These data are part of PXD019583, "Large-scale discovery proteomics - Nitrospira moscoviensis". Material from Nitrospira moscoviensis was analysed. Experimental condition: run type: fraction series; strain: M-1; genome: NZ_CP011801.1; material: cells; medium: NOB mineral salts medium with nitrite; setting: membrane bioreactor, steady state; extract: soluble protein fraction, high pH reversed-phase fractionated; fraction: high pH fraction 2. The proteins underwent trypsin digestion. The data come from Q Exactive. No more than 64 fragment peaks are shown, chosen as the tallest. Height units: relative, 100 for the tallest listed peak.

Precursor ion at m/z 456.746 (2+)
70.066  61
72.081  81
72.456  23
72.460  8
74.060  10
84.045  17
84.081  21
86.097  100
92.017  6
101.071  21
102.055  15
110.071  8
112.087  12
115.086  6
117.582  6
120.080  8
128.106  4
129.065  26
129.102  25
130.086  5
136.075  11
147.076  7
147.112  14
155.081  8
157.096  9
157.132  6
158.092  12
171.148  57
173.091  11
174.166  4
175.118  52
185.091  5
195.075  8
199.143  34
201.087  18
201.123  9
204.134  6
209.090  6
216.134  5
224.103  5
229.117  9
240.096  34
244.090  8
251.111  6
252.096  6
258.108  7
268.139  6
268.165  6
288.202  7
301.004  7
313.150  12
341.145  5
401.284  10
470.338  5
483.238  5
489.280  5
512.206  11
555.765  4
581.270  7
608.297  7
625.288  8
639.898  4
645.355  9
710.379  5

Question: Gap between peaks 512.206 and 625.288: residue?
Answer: Gap: 113.082 | Match: leucine or isoleucine (L/I) | Residue mass: 113.084

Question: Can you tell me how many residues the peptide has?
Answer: 7 residues in total.

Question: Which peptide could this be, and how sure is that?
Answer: (pyro)-QREDLLR
Confidence: 98%

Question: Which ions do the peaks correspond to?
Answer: 84.045 = a1 | 86.097 = L/I immonium | 101.071 = Q immonium | 102.055 = E immonium | 112.087 = R-NH3 immonium | 158.092 = y1-NH3 | 175.118 = y1 | 251.111 = b2-NH3 | 268.139 = b2 | 288.202 = y2 | 313.150 = b5 2+ | 401.284 = y3 | 512.206 = b4 | 625.288 = b5 | 645.355 = y5

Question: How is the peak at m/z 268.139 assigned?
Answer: m/z: 268.139 | Ion: b2 | Description: the first 2 residues (QR), charge 1+

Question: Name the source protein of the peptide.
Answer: DNA repair protein RecN (recN, A0A0K2GA97), residues 187 to 193.

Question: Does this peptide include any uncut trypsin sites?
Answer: The chain stayed uncut after R2, which makes 1.